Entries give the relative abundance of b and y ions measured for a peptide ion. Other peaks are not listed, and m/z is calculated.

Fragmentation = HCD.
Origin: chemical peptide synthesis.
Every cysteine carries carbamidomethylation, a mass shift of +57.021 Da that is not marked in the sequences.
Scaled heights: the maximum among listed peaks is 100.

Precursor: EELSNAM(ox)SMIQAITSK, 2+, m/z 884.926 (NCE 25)
147.113 7 y1
234.145 26 y2
259.092 36 b2
335.193 100 y3
372.177 24 b3
448.277 30 y4
519.314 40 y5
644.289 19 b6
647.372 42 y6
699.342 23 y13++
755.884 49 y14++
760.456 34 y7
891.497 22 y8
978.529 77 y9
1122.481 7 b10
1125.564 74 y10
1196.601 56 y11
1310.644 45 y12
1321.576 9 b12
1397.676 55 y13
1434.660 17 b13
1510.760 7 y14

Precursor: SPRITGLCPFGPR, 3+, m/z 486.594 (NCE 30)
175.119 4 y1
185.092 1 b2
272.172 2 y2
287.161 19 y5++
306.677 1 b6++
329.193 12 y3
341.193 1 b3
363.219 4 b7++
367.176 6 y6++
443.234 1 b8++
454.277 3 b4
476.262 15 y4
555.325 5 b5
573.314 100 y5
612.346 23 b6
725.430 55 b7
733.345 8 y6
885.461 10 b8

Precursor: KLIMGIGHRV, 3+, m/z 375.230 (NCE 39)
118.086 1 y1
206.127 22 y3++
234.638 11 y4++
242.186 5 b2
274.187 18 y2
291.180 1 y5++
319.690 3 y6++
355.270 16 b3
385.211 3 y7++
411.246 21 y3
468.268 100 y4
486.311 2 b4
543.332 12 b5
581.352 9 y5
638.373 43 y6
769.414 31 y7
882.498 3 y8

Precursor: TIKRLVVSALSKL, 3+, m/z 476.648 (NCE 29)
132.102 19 y1
215.139 25 b2
230.660 1 y4++
250.171 2 b4++
260.197 20 y2
266.179 1 y5++
306.713 4 b5++
309.695 2 y6++
343.234 1 b3
347.229 23 y3
356.247 18 b6++
405.782 17 b7++
449.298 7 b8++
460.313 17 y4
465.305 4 y9++
484.816 23 b9++
499.335 2 b4
531.350 15 y5
541.358 18 b10++
543.356 6 y10++
584.874 20 b11++
607.403 100 y11++
612.419 4 b5
618.382 41 y6
648.922 9 b12++
663.945 8 y12++
711.488 18 b6
717.451 17 y7
810.556 9 b7
816.519 2 y8
897.588 3 b8
968.625 10 b9
1081.709 7 b10
1168.741 4 b11

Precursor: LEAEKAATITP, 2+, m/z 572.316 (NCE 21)
116.071 78 y1
217.118 40 y2
243.134 17 b2
431.250 3 y4
443.214 4 b4
464.261 7 b9++
514.785 54 b10++
571.309 3 b5
713.383 7 b7
814.430 8 b8
901.499 17 y9
927.515 42 b9
1028.562 100 b10

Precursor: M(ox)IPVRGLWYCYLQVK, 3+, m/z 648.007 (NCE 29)
147.113 4 y1
244.166 1 y4++
246.181 5 y2
261.127 10 b2
374.240 3 y3
392.231 1 b7++
405.713 1 y6++
487.244 1 y7++
487.324 3 y4
650.387 5 y5
743.387 1 y11++
783.455 5 b7
792.921 1 y12++
810.418 9 y6
841.448 100 y13++
897.990 1 y14++
969.534 4 b8
973.481 5 y7
1132.597 1 b9
1159.560 1 y8

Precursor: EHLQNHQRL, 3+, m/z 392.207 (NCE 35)
132.102 4 y1
267.109 40 b2
277.164 31 y4++
288.203 23 y2
334.185 14 y5++
380.193 17 b3
398.215 16 y6++
416.262 100 y3
454.757 13 y7++
508.251 3 b4
522.260 2 b8++
523.286 2 y8++
553.320 40 y4
667.363 50 y5
795.422 19 y6
908.506 5 y7

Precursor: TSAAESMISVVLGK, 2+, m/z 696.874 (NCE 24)
147.113 13 y1
189.087 20 b2
204.134 32 y2
260.124 37 b3
317.218 30 y3
331.161 31 b4
416.287 20 y4
460.204 20 b5
515.355 8 y5
547.236 7 b6
567.315 2 y11++
602.387 40 y6
602.834 7 y12++
646.350 5 y13++
678.276 11 b7
715.471 43 y7
791.360 7 b8
846.512 33 y8
933.544 100 y9
1062.586 74 y10
1076.529 8 b11
1133.623 49 y11
1189.613 3 b12
1204.661 35 y12
1291.693 2 y13

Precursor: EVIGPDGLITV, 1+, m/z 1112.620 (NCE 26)
229.118 3 b2
342.202 3 b3
399.224 4 b4
496.277 11 b5
611.304 7 b6
668.325 24 b7
714.403 27 y7
771.425 71 y8
781.409 100 b8
884.509 38 y9
894.493 86 b9
995.541 24 b10

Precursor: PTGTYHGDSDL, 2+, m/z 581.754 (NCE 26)
132.102 14 y1
199.108 39 b2
415.177 22 b8++
516.207 100 b10++
643.268 18 y6
657.299 24 b6
916.380 22 b9
964.401 72 y9
1065.448 69 y10

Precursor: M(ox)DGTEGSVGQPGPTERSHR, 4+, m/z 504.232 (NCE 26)
175.119 4 y1
346.181 9 y9+++
440.897 1 y12+++
470.241 6 y8++
518.768 100 y9++
582.797 8 y10++
607.203 2 b6
611.308 35 y11++
622.961 1 y18+++
660.842 2 y12++
694.235 8 b7
793.303 4 b8

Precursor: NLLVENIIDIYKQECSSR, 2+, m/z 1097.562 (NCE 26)
175.119 10 y1
228.134 34 b2
341.218 92 b3
349.183 6 y3
440.287 55 b4
509.214 33 y4
569.329 34 b5
638.256 21 y5
683.372 32 b6
766.315 57 y6
796.456 85 b7
813.401 33 y13++
877.923 44 y14++
894.410 47 y7
909.540 25 b8
927.457 68 y15++
983.999 80 y16++
1024.567 56 b9
1040.541 22 y17++
1057.473 94 y8
1137.651 35 b10
1170.557 83 y9
1285.584 81 y10
1300.715 9 b11
1398.668 100 y11
1511.752 9 y12
1625.795 20 y13
1754.838 17 y14